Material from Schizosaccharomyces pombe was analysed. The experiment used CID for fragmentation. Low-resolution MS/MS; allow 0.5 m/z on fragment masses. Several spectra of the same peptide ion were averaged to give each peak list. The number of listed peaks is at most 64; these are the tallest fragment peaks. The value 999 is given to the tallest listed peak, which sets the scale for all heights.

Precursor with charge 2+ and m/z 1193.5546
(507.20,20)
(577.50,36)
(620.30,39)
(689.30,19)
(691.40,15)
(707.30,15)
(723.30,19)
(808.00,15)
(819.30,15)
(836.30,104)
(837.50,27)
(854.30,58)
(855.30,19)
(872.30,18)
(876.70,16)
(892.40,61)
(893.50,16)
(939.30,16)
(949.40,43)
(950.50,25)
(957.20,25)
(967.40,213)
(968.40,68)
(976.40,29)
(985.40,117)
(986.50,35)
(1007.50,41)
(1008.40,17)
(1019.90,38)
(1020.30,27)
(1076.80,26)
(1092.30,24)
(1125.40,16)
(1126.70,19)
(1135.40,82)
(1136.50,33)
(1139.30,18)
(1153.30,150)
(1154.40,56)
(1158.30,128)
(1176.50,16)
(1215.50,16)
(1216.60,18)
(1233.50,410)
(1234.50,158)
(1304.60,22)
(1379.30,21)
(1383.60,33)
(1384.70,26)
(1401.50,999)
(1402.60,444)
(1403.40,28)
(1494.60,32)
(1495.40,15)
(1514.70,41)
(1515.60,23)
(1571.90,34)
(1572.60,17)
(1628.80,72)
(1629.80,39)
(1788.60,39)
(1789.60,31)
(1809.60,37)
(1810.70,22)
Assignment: SFLSYC(cam)GGLPAPEDSNNPLGYK
Estimated confidence: 99%
Other candidates: -
Modifications: carbamidomethylation on C6
Elemental formula: C106H156N26O35S
Calculated mass: 2385.0947 Da
Explained intensity: 80%
Bonds covered: 13 of 21
From protein: Saccharopine dehydrogenase [NADP(+), L-glutamate-forming] (lys9, O59711)
Protein's organism: Schizosaccharomyces pombe
Residues the ladder does not order: S1-L3, P12-E13, S15-N16, P18-K22
Fragment annotation: y6 at 691.40, b8-18 at 854.30, b8-18 13C at 855.30, y8 at 892.40, y8 13C at 893.50, b9-18 at 967.40, b9-18 13C at 968.40, y18(2+) at 976.40, b9 at 985.40, b9 13C at 986.50, y9 at 1007.50, y9 13C at 1008.40, y19(2+) at 1019.90, b11-18 at 1135.40, b11 at 1153.30, b11 13C at 1154.40, y11 at 1233.50, y11 13C at 1234.50, y12 at 1304.60, y13-18 at 1383.60, y13 at 1401.50, y13 13C at 1402.60, b14 at 1494.60, b14 13C at 1495.40, y14 at 1514.70, y14 13C at 1515.60, y15 at 1571.90, y16 at 1628.80, y16 13C at 1629.80, y17 at 1788.60, y17 13C at 1789.60, b17 at 1809.60, b17 13C at 1810.70